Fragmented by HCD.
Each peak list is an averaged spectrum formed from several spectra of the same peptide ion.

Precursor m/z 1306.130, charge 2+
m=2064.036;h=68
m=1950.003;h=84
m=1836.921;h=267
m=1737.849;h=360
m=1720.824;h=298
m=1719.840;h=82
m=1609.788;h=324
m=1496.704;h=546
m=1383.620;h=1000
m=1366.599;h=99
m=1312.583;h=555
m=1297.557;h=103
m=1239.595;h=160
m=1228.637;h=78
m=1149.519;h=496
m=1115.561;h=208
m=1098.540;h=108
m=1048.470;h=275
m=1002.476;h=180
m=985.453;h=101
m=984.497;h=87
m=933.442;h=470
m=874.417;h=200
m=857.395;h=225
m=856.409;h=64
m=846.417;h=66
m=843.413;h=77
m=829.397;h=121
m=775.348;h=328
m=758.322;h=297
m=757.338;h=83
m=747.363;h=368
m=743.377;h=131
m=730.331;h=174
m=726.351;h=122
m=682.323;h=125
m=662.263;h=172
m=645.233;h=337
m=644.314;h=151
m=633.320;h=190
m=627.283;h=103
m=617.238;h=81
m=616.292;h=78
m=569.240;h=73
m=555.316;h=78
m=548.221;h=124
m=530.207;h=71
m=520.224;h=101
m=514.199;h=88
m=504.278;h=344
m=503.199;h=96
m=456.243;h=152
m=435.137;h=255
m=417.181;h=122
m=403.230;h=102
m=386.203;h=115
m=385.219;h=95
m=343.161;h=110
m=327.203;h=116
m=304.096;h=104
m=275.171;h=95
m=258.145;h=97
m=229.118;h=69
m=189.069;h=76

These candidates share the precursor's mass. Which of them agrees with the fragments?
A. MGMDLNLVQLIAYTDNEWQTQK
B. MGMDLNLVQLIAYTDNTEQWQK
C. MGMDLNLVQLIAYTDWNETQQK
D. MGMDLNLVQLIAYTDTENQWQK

Chosen: C (MGMDLNLVQLIAYTDWNETQQK).

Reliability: almost certain
Peaks accounted for: 189.069 b(2) | 229.118 internal DL | 258.145 y(2)-NH3 | 275.171 y(2) | 304.096 internal GMD | 327.203 internal NLV | 343.161 internal DLN | 385.219 y(3)-H2O | 386.203 y(3)-NH3 | 403.230 y(3) | 417.181 internal GMDL | 435.137 b(4) | 456.243 internal DLNL | 504.278 y(4) | 520.224 a(5) | 530.207 b(5)-H2O | 548.221 b(5) | 616.292 y(5)-NH3 | 633.320 y(5) | 645.233 b(6)-NH3 | 662.263 b(6) | 730.331 y(6)-NH3 | 747.363 y(6) | 757.338 b(7)-H2O | 758.322 b(7)-NH3 | 775.348 b(7) | 846.417 a(8) | 856.409 b(8)-H2O | 857.395 b(8)-NH3 | 874.417 b(8) | 933.442 y(7) | 985.453 b(9)-NH3 | 1002.476 b(9) | 1048.470 y(8) | 1098.540 b(10)-NH3 | 1115.561 b(10) | 1149.519 y(9) | 1228.637 b(11) | 1312.583 y(10) | 1366.599 y(11)-NH3 | 1383.620 y(11) | 1496.704 y(12) | 1609.788 y(13) | 1719.840 y(14)-H2O | 1720.824 y(14)-NH3 | 1737.849 y(14) | 1836.921 y(15) | 1950.003 y(16) | 2064.036 y(17)